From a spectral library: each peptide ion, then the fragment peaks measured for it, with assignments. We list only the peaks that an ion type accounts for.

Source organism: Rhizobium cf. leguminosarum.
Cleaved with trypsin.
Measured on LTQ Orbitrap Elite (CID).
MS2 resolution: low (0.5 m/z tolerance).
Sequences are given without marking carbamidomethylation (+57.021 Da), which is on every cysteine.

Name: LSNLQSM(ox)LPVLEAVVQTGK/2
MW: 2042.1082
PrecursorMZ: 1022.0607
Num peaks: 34
416.02 69 y4-NH3
433.03 70 y4
532.16 171 y5
539.03 72 b5-NH3
556.10 73 b5
702.19 116 y7
772.20 73 b7-H2O
790.32 82 b7
808.26 72 y15²⁺
831.22 162 y8
832.21 74 y8 iso1
864.84 54 y16²⁺
885.32 115 b8-H2O
886.34 209 b8-NH3
887.27 57 b8-NH3 iso1
903.29 160 b8
904.29 56 b8 iso1
921.85 70 y17²⁺
944.46 187 y9
945.46 72 y9 iso1
1140.60 999 y11
1141.55 542 y11 iso1
1212.54 61 b11
1253.70 273 y12
1400.63 113 y13
1487.62 338 y14
1488.65 337 y14 iso1
1511.72 82 b14
1512.61 70 b14 iso1
1610.83 92 b15
1611.81 97 b15 iso1
1615.75 101 y15
1616.69 103 y15 iso1
1738.81 60 b16
Conf.: near certain

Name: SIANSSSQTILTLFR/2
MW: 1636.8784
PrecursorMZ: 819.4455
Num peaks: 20
322.01 281 y2
435.15 405 y3
536.21 999 y4
537.23 312 y4 iso1
649.36 723 y5
650.37 361 y5 iso1
719.34 274 y13²⁺
762.44 240 y6
810.84 513 parent-H2O²⁺
859.42 255 b9-NH3
863.52 369 y7
971.46 239 b10-H2O
989.46 214 b10
991.44 235 y8
1078.54 340 y9
1079.63 219 y9 iso1
1085.46 220 b11-NH3
1102.62 266 b11
1165.70 410 y10
1252.69 336 y11
Conf.: near certain